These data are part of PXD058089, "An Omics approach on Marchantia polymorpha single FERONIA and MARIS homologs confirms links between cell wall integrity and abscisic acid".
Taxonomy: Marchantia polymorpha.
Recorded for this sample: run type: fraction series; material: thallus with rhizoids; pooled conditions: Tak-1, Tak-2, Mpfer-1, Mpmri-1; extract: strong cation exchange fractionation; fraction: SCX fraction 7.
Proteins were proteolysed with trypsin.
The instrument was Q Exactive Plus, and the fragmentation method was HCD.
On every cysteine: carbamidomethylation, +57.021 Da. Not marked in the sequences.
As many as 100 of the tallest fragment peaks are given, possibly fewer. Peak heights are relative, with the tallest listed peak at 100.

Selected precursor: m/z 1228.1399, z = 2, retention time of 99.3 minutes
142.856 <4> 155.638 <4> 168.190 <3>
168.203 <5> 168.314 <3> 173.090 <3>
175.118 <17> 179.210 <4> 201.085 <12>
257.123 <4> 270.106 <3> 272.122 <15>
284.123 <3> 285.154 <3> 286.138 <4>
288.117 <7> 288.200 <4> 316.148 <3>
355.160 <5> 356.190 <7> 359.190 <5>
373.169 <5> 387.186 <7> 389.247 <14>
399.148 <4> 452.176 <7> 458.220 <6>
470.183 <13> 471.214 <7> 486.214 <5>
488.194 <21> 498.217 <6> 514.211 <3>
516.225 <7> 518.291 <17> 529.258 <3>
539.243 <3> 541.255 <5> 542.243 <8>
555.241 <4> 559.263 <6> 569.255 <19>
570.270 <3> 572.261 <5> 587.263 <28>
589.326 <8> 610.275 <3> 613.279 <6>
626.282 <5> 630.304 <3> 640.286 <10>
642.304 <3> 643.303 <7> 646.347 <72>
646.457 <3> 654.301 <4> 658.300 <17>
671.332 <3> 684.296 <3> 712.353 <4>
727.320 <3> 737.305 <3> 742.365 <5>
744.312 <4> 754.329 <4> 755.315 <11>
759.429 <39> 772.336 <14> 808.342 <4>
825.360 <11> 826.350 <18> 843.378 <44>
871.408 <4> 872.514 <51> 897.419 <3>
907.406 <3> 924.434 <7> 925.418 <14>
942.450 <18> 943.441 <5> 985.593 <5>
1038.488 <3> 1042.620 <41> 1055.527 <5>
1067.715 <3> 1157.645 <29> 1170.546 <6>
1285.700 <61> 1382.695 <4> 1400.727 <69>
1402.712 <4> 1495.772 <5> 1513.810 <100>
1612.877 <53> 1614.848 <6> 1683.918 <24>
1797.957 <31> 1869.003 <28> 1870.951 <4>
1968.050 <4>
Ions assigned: 175.118 y1, 288.200 y2, 389.247 y3, 518.291 y4, 589.326 y5, 646.347 y6, 759.429 y7, 872.514 y8, 985.593 y9, 1042.620 y10, 1157.645 y11, 1285.700 y13, 1400.727 y14, 1513.810 y15, 1612.877 y16, 1683.918 y17, 1797.957 y18, 1869.003 y19, 1968.050 y20, 201.085 b2, 272.122 b3, 373.169 b4, 488.194 b5, 587.263 b6, 658.300 b7, 772.336 b8, 843.378 b9, 942.450 b10, 1055.527 b11, 1170.546 b12, 355.160 b4-H2O, 470.183 b5-H2O, 569.255 b6-H2O, 640.286 b7-H2O, 754.329 b8-H2O, 755.315 b8-NH3, 825.360 b9-H2O, 826.350 b9-NH3, 924.434 b10-H2O, 925.418 b10-NH3, 173.090 a2, 630.304 a7, 257.123 internal ANA, 270.106 internal ATD-H2O, 285.154 internal VAN, 286.138 internal DVA, 288.117 internal ATD, 316.148 internal TDV, 356.190 internal VANA, 387.186 internal ATDV
Best candidate: AEATDVANAVLDGADGILLGAETLR
Confidence: firm
Mods: none | Elemental formula: C104H175N29O39 | Mass error: +2.1 ppm | Bond coverage: 22 of 24 | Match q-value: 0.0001 | Precursor neutral mass: 2454.265 Da